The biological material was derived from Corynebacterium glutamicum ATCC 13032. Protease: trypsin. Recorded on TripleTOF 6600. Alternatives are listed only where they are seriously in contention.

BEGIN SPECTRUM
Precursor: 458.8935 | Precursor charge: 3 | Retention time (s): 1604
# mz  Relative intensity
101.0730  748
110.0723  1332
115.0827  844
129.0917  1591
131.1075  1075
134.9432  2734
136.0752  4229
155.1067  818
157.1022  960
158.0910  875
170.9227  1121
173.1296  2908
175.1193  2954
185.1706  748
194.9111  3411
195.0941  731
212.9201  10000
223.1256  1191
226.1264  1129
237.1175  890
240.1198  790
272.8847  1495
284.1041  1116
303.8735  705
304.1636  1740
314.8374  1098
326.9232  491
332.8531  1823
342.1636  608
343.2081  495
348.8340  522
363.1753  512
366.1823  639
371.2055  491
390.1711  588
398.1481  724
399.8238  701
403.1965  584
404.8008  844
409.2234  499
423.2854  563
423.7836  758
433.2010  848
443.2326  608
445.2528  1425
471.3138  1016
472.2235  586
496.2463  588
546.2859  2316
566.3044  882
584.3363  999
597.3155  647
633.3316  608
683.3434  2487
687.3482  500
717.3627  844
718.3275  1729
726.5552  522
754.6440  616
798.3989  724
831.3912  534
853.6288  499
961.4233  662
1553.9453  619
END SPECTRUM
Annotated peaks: y1 (175.12), y2 (304.16), y3 (433.20), y4 (546.29), y5 (683.34), y7 (961.42), y1-NH3 (158.09), y7-H2O++ (472.22), Imm-H (110.07), Imm-Y (136.08)
Assignment: LQATYDHLEER (confidence 99%)
Matched intensity: 23%; Backbone bonds with an ion: 6 of 10; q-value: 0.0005; Source protein: tRNA nucleotidyltransferase/poly(A) polymerase (Cgl3085, Q8NL64); Protein positions: 360-370; Species: Corynebacterium glutamicum; Residues the ladder does not order: L1-T4, Y5-D6